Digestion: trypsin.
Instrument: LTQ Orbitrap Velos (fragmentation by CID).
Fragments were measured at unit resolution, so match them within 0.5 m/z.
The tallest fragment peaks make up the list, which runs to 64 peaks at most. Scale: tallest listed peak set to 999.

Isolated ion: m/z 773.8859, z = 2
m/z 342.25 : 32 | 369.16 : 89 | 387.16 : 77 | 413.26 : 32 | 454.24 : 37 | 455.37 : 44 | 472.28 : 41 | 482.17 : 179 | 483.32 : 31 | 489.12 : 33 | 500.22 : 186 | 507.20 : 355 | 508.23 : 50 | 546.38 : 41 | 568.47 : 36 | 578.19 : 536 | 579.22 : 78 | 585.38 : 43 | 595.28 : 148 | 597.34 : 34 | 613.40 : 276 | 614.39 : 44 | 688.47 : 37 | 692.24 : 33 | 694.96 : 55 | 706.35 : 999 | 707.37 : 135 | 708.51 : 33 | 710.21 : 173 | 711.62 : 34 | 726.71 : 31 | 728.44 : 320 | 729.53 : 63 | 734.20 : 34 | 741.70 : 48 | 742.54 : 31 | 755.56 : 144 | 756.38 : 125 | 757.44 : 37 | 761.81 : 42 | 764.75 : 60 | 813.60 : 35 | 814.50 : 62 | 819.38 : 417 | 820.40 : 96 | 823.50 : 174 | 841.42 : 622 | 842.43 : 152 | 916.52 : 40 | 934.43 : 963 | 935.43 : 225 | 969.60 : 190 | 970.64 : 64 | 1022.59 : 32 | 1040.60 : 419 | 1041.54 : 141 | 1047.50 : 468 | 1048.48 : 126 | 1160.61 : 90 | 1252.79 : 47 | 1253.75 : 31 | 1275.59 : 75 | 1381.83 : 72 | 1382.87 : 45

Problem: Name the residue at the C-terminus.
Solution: M = methionine.

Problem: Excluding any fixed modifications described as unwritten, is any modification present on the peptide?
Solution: Yes, specifically oxidation on M14.

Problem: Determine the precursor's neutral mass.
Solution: 1545.757 Da, i.e. (m/z − 1.00728) × 2.

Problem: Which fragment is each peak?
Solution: b4-H2O (369.16); b4 (387.16); a5 (472.28); b5-H2O (482.17); b5-H2O isotope (483.32); y4-H2O (489.12); b5 (500.22); y4 (507.20); y4 isotope (508.23); y5 (578.19); y5 isotope (579.22); a6 (585.38); b6-H2O (595.28); b6 (613.40); b6 isotope (614.39); y12++ (694.96); y6 (706.35); y6 isotope (707.37); b7 (728.44); b7 isotope (729.53); y7 (819.38); y7 isotope (820.40); b8-H2O (823.50); b8 (841.42); b8 isotope (842.43); y8-H2O (916.52); y8 (934.43); y8 isotope (935.43); b9 (969.60); b9 isotope (970.64); b10-H2O (1022.59); b10 (1040.60); b10 isotope (1041.54); y9 (1047.50); y9 isotope (1048.48); y10 (1160.61); b12 (1252.79); b12 isotope (1253.75); y11 (1275.59); b13 (1381.83); b13 isotope (1382.87)

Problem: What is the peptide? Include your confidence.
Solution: SALDLLDIKAPDEM[+15.9949]
Conf.: 0.99

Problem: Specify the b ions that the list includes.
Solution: b4, b5, b6, b7, b8, b9, b10, b12 and b13.

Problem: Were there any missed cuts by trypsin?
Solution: 1 skipped, after K9.